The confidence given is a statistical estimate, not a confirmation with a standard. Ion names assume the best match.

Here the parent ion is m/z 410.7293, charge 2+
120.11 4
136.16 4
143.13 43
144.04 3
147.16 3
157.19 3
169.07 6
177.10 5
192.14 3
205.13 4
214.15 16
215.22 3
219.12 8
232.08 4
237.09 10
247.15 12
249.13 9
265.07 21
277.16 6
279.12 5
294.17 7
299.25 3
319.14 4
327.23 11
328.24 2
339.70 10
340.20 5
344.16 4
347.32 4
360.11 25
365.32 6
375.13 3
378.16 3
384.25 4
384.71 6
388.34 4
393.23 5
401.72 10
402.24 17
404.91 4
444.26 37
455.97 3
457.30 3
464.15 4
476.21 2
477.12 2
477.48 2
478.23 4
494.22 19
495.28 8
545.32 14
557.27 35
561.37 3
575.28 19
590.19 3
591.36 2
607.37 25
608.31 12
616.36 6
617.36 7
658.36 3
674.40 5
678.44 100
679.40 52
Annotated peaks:
mz,ion
147.16,y1
294.17,y2
365.32,y3
494.22,y4
607.37,y5
678.44,y6
339.70,y6^2
143.13,b2
214.15,b3
327.23,b4
674.40,b7
277.16,y2-NH3
299.25,a4
401.72,precursor-H2O^2
120.11,imm F
495.28,y4 13C
608.31,y5 13C
679.40,y6 13C
Best candidate: AAAIEAFK (prob. 99%)
Modified residues: none; Monoisotopic mass: 819.4491 Da; Mass error: -6.1 ppm; Intensity explained: 50%; Bond coverage: 6 of 7; From protein: Kinesin motor domain-containing protein (AB1Y20_009661, A0AB34K2N5); Location: 975-982; Neutral mass: 819.444 Da

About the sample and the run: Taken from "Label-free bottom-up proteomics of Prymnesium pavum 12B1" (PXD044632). The sample originates from Prymnesium parvum. The peptides come from proteins digested with trypsin. Run on Orbitrap Fusion, fragmented with CID. Fragments were measured at unit resolution, so match them within 0.5 m/z.